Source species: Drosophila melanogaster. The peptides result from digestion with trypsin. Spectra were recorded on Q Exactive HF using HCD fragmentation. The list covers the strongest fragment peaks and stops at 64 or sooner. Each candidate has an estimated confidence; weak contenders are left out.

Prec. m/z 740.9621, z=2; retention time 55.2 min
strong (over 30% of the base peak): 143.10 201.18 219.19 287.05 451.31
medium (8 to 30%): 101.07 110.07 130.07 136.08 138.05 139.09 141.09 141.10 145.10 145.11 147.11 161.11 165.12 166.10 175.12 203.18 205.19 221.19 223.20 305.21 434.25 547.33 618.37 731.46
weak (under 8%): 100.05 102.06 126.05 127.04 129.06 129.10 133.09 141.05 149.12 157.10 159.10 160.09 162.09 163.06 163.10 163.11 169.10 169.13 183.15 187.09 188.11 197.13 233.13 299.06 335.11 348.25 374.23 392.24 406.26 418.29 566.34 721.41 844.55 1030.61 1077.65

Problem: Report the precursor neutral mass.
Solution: 1479.910 Da, which is the difference m/z − 1.00728 multiplied by 2.

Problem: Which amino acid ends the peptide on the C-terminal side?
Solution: Lysine [K].

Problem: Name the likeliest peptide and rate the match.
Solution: [iTRAQ8plex]-ELALLADK[iTRAQ8plex] [very high]

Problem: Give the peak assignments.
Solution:
imm(E)	102.06
whole tag	305.21
a1	406.26
b1	434.25
y1	451.31
b2	547.33
y2	566.34
b3	618.37
b4	731.46
b5	844.55
b7	1030.61

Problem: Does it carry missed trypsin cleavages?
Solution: Zero missed sites.

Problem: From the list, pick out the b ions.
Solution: b1, b2, b3, b4, b5 and b7.

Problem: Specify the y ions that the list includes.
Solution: y1 and y2.